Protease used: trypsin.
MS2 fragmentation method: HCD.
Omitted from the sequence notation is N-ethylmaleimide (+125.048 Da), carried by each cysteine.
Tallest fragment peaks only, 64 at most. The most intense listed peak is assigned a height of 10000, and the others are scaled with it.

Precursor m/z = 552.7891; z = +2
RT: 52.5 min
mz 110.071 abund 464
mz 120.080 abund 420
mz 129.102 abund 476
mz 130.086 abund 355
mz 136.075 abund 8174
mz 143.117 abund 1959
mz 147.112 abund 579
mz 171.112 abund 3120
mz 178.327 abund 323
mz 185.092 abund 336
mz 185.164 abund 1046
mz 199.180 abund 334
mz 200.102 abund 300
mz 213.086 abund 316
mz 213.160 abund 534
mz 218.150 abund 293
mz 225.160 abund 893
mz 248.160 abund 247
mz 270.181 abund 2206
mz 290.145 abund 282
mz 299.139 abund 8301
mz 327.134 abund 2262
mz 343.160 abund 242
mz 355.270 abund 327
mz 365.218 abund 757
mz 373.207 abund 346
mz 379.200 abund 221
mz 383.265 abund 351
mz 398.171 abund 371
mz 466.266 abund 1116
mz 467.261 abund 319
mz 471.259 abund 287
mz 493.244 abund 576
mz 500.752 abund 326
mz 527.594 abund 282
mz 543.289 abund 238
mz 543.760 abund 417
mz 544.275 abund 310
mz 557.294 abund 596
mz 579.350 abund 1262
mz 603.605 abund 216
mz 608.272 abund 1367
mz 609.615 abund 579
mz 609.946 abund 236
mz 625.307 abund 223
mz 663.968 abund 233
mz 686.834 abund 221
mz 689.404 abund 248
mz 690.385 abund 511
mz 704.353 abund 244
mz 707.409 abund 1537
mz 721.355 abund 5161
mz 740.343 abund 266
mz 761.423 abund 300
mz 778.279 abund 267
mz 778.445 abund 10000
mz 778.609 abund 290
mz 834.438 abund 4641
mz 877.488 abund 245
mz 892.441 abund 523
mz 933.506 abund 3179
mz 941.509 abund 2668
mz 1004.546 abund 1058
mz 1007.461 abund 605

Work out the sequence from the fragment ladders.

A neutral mass of 1103.564 Da follows from the precursor at m/z 552.7891 with charge 2+.

y-ion series, C-terminus onward, starting at 19.018 (water plus a proton):
y1 147.112: +128.094 = K
y2 218.150: +71.038 = A
y3 365.218: +147.068 = F
y4 466.266: +101.048 = T
y5 579.350: +113.084 = L/I
y6 707.409: +128.059 = Q
y7 778.445: +71.036 = A
y8 941.509: +163.064 = Y
MH+ - last y ion: 163.06 = Y

We read the b series from the N-terminus, starting from a proton (1.007):
b2 327.134: +326.127 = a mass that would fit Y + Y
b3 398.171: +71.037 = A

The peptide that matches is YYAQLTFAK, with a calculated mass of 1103.565 Da. Telling L from I takes more than these masses.

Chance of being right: 99%
Explained peaks: immonium F = 120.080 | y1-H2O = 129.102 | y1-NH3 = 130.086 | immonium Y = 136.075 | y1 = 147.112 | internal-AQ = 200.102 | y2 = 218.150 | a2 = 299.139 | b2 = 327.134 | y3 = 365.218 | b3 = 398.171 | y4 = 466.266 | y8²⁺ = 471.259 | p-NH3²⁺ = 544.275 | y5 = 579.350 | y6-H2O = 689.404 | y6-NH3 = 690.385 | y6 = 707.409 | y7-NH3 = 761.423 | y7 = 778.445 | y8 = 941.509